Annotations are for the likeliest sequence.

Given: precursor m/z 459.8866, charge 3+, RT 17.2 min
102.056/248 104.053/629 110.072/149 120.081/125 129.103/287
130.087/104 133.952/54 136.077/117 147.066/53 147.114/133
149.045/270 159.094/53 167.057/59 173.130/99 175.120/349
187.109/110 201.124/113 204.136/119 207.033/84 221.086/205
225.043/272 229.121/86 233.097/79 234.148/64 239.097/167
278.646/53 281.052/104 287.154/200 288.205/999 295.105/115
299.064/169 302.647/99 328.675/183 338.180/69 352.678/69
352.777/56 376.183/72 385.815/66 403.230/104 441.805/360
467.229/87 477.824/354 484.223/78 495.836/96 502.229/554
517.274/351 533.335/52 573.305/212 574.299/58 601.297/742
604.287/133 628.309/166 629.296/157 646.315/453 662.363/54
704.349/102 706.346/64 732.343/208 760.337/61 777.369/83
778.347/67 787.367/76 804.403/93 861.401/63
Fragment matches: imm E (102.06), imm M (104.05), y1 (175.12), internal DI-CO (201.12), internal DI (229.12), y2 (288.21), y3 (403.23), b4-H2O (484.22), b4 (502.23), y4 (517.27), a5 (573.31), b5 (601.30), y5-H2O (628.31), y5-NH3 (629.30), y5 (646.32), a6 (704.35), b6 (732.34), y6-NH3 (760.34), y6 (777.37)
Suggested sequence: TERDVMENDIR (high)
Modifications: none; Calculated mass: 1376.6354 Da; Precursor mass error: +1.8 ppm; Matched intensity: 51%; Backbone bonds with an ion: 7 of 10; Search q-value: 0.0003; Source protein: Tyrosine--tRNA ligase, mitochondrial (MSY1, P48527); Position in protein: 139-149; Organism: Saccharomyces cerevisiae; Observed mass: 1376.638 Da

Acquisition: The origin of the sample is Saccharomyces cerevisiae. The sample: material: mitochondria; genotype: wild type; method: Orbitrap Exploris 480, DDA positive mode. The proteins were cleaved with trypsin. The method of fragmentation was HCD.